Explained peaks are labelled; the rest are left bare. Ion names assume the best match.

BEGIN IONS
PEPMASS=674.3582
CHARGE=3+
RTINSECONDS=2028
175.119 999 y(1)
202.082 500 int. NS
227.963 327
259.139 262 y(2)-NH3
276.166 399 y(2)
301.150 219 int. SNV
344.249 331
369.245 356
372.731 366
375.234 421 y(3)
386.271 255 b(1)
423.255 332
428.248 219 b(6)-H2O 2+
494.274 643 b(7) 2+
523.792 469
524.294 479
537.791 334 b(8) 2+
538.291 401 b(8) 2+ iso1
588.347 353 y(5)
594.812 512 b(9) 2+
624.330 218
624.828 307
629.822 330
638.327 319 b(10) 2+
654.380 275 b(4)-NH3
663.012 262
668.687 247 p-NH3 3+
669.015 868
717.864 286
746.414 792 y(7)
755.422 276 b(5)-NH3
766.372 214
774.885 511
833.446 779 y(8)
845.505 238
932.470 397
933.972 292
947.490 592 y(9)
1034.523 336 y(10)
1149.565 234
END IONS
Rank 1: [+229.1629]-RPTSTTNSNSASNVVTR
Estimated probability: 0.99
Chemical formula: C78[13C]4H142N27[15N]O31
Theoretical neutral mass: 2020.0500 Da
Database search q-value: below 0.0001
Taxon: Drosophila melanogaster
Precursor neutral mass: 2020.053 Da
Order not shown by the fragments: P2-N7, A11-S12, N13-V14

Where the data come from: The sample analysed here came from Drosophila melanogaster. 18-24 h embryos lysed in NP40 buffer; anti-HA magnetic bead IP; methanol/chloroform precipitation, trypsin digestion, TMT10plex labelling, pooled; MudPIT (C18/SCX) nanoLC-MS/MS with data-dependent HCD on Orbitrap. The sample: material: embryos; time: 18-24 h after egg laying; extract: anti-HA immunoprecipitation; mixed conditions: BRWD3-HA IP and Oregon-R control IP, 3 replicates each. The peptides result from digestion with trypsin. MS/MS on Orbitrap Fusion, fragmentation by HCD.